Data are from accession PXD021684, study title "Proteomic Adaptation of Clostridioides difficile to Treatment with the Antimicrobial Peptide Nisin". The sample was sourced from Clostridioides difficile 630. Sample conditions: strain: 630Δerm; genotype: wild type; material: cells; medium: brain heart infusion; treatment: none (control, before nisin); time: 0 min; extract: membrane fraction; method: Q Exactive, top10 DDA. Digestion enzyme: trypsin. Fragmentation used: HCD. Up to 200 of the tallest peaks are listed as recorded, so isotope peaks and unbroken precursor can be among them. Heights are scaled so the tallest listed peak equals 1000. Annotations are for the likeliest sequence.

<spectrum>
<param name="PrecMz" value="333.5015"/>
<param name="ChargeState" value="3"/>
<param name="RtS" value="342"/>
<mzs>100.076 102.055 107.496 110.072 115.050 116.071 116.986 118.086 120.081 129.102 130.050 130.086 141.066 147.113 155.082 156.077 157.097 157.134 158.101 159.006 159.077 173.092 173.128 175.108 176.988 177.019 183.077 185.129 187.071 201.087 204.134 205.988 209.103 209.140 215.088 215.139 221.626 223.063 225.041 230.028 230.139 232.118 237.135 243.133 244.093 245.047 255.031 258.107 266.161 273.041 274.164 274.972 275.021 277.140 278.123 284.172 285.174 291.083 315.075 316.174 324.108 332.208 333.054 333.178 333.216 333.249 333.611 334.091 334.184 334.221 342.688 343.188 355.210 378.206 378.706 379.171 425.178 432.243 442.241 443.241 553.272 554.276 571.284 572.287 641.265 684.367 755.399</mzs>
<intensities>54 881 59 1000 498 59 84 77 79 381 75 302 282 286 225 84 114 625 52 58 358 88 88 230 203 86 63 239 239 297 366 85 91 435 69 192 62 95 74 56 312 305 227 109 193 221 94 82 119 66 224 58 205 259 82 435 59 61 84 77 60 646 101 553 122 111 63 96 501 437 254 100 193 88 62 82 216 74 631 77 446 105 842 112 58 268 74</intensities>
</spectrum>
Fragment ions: 147.11 -> y1; 284.17 -> y2; 355.21 -> y3; 442.24 -> y4; 221.63 -> y4 2+; 571.28 -> y5; 684.37 -> y6; 342.69 -> y6 2+; 755.40 -> y7; 378.21 -> y7 2+; 115.05 -> b2; 244.09 -> b3; 129.10 -> y1-H2O; 130.09 -> y1-NH3; 266.16 -> y2-H2O; 553.27 -> y5-H2O; 277.14 -> y5-H2O 2+; 258.11 -> int(GEA); 425.18 -> int(ESAH); 102.06 -> immonium E; 110.07 -> immonium H; 285.17 -> y2 13C; 343.19 -> y6 2+ 13C; 378.71 -> y7 2+ 13C; 443.24 -> y4 13C; 554.28 -> y5-H2O 13C; 572.29 -> y5 13C
Ranking:
* GGEALESAHK, 0.99
Modifications: none | Error: -0.2 ppm | Share of listed intensity explained: 44% | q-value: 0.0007 | Neutral mass: 997.483 Da | Order not fixed by the main ion series: none